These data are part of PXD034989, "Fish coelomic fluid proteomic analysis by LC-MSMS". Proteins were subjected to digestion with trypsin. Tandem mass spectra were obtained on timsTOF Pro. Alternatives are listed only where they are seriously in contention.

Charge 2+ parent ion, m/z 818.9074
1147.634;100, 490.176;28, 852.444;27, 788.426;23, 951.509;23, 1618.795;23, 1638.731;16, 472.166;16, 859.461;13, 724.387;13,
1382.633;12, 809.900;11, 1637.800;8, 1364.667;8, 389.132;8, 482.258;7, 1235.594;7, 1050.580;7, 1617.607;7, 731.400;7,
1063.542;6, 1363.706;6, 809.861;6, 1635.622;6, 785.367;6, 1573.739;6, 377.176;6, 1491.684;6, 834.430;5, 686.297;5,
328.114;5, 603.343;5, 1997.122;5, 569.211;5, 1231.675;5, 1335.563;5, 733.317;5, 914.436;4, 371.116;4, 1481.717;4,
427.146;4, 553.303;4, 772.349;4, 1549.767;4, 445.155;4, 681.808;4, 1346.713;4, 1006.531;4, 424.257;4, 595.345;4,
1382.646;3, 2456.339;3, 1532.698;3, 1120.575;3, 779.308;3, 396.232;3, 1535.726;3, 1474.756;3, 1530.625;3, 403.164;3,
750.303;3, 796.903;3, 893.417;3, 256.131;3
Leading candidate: SGEDTPVIQDISFTK
Conf.: more likely than not
Other contenders: SGEDTPVIQDLSFTK [less likely]
Measured neutral mass: 1635.800 Da
Peak assignments (top candidate):
1147.634;100 "y10", 490.176;28 "b5", 852.444;27 "?", 788.426;23 "?", 951.509;23 "y8", 1618.795;23 "?", 1638.731;16 "?", 472.166;16 "b5-H2O", 859.461;13 "?", 724.387;13 "?",
1382.633;12 "?", 809.900;11 "precursor-H2O²⁺", 1637.800;8 "?", 1364.667;8 "?", 389.132;8 "b4", 482.258;7 "y4", 1235.594;7 "?", 1050.580;7 "y9", 1617.607;7 "?", 731.400;7 "?",
1063.542;6 "?", 1363.706;6 "y12", 809.861;6 "?", 1635.622;6 "?", 785.367;6 "?", 1573.739;6 "?", 377.176;6 "?", 1491.684;6 "?", 834.430;5 "?", 686.297;5 "b7",
328.114;5 "?", 603.343;5 "?", 1997.122;5 "?", 569.211;5 "?", 1231.675;5 "?", 1335.563;5 "?", 733.317;5 "?", 914.436;4 "?", 371.116;4 "b4-H2O", 1481.717;4 "?",
427.146;4 "?", 553.303;4 "?", 772.349;4 "?", 1549.767;4 "y14", 445.155;4 "?", 681.808;4 "?", 1346.713;4 "?", 1006.531;4 "?", 424.257;4 "?", 595.345;4 "y5",
1382.646;3 "?", 2456.339;3 "?", 1532.698;3 "?", 1120.575;3 "?", 779.308;3 "?", 396.232;3 "?", 1535.726;3 "?", 1474.756;3 "?", 1530.625;3 "?", 403.164;3 "?",
750.303;3 "?", 796.903;3 "?", 893.417;3 "?", 256.131;3 "?"